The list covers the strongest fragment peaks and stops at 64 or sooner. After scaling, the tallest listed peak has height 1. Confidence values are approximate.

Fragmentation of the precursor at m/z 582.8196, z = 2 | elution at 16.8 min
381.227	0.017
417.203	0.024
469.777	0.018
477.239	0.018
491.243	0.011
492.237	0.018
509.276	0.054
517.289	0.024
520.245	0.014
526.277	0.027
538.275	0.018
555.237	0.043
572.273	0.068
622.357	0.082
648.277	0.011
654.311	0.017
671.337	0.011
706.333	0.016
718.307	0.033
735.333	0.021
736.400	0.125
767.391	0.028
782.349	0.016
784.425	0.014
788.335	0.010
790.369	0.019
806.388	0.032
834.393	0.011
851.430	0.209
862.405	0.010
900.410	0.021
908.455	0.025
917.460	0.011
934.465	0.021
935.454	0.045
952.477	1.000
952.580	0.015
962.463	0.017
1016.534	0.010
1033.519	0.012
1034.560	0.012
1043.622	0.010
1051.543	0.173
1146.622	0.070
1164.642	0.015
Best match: IVTDNLQYAK
Estimated probability: 99%
Modifications: none | Molecular formula: C52H85N13O17 | Share of listed intensity explained: 72% | Bond coverage: 7 of 9 | Residues whose order the peaks leave open: Y8-K10
Peak assignments: 952.477 y8; 851.430 y7; 1051.543 y9; 736.400 y6; 622.357 y5; 509.276 y4; 935.454 y8-NH3; 767.391 b7-NH3; 526.277 y9++; 934.465 y8-H2O; 784.425 b7; 834.393 y7-NH3

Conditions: In terms of species, the sample is from Phytophthora nicotianae. Digestion of the proteins employed trypsin. Spectrometer: timsTOF Pro.